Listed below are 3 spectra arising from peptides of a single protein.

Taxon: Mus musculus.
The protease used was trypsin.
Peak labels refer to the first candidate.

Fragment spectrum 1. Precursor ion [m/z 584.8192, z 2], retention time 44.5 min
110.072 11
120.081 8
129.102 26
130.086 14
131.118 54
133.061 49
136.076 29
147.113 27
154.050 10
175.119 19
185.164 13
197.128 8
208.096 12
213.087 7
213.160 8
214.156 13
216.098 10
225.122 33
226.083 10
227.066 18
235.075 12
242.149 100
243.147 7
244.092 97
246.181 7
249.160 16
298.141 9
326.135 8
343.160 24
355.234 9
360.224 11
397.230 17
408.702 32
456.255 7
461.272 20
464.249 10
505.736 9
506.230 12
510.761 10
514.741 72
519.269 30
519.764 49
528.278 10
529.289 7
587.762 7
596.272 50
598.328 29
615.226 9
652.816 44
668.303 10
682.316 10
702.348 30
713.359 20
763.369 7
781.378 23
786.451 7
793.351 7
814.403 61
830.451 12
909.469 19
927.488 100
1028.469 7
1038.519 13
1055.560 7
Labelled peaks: b2 at 242.15 | y8 at 927.49 | y7 at 814.40 | y9-NH3²⁺ at 519.76 | b2-NH3 at 225.12 | y9-H2O²⁺ at 519.27 | y5 at 598.33 | y1 at 147.11 | y1-H2O at 129.10 | y4 at 461.27 | y6 at 713.36 | y8-H2O at 909.47 | y1-NH3 at 130.09 | y9-NH3 at 1038.52 | a2 at 214.16 | y3 at 360.22 | immonium H at 110.07 | y8²⁺ at 464.25 | int. TN at 216.10 | y9²⁺ at 528.28 | b3 at 355.23 | y2 at 246.18
Top candidate: IQLTDHTNVK (prob. 0.99)

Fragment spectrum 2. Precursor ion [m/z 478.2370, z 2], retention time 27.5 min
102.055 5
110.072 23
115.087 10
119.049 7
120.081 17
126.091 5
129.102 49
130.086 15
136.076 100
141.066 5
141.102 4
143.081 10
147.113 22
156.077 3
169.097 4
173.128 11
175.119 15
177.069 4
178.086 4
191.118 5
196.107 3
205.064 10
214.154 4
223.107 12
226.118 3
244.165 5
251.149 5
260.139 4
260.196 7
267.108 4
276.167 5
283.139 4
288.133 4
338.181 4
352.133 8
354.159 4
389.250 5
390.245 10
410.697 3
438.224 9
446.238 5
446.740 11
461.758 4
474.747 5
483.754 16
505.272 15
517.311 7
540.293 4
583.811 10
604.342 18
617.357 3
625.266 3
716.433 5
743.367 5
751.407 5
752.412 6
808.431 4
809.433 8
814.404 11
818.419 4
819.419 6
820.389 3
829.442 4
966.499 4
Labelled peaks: y5 at 604.34 | immonium F at 120.08 | y1 at 175.12 | y4 at 505.27 | b2 at 205.06 | y3 at 390.25 | b3 at 352.13 | y6 at 751.41 | prec-CH4SO²⁺ at 446.24 | b2-CH4SO at 141.07 | b3-CH4SO at 288.13 | y7 at 808.43 | a2 at 177.07
Top candidate: M(+15.99)GFVDSKR (prob. 0.99)

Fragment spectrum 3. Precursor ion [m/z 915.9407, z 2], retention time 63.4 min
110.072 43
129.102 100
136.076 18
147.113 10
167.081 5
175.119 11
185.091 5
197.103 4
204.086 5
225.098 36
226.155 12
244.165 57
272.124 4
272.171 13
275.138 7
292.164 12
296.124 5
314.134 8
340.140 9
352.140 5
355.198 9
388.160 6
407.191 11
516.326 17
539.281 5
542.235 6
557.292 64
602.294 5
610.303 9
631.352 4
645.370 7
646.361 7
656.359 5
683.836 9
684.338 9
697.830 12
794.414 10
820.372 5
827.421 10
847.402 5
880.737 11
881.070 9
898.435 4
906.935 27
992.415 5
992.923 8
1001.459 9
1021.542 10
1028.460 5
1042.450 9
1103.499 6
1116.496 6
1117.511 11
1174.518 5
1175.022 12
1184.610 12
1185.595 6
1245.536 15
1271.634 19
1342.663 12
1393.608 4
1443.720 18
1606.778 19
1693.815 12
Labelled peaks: immonium H at 110.07 | b2 at 225.10 | prec-H2O²⁺ at 906.94 | y13 at 1606.78 | y10 at 1271.63 | y12 at 1443.72 | immonium Y at 136.08 | y4 at 516.33 | y14 at 1693.82 | y11 at 1342.66 | y9 at 1184.61 | y1 at 175.12 | y6 at 794.41 | y8 at 1021.54 | b3 at 388.16 | b5-H2O at 542.24 | b14-NH3²⁺ at 820.37 | y5 at 631.35 | a2 at 197.10
Top candidate: HSYTASYNIYDVNKR (prob. 0.99)

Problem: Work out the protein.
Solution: Dipeptidyl peptidase 4 (Dpp4, P28843).

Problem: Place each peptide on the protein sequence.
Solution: HSYTASYNIYDVNKR (120-134), IQLTDHTNVK (428-437), MGFVDSKR (610-617).

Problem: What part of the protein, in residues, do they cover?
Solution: The peptides cover 33 of the 760 residues, i.e. 4%.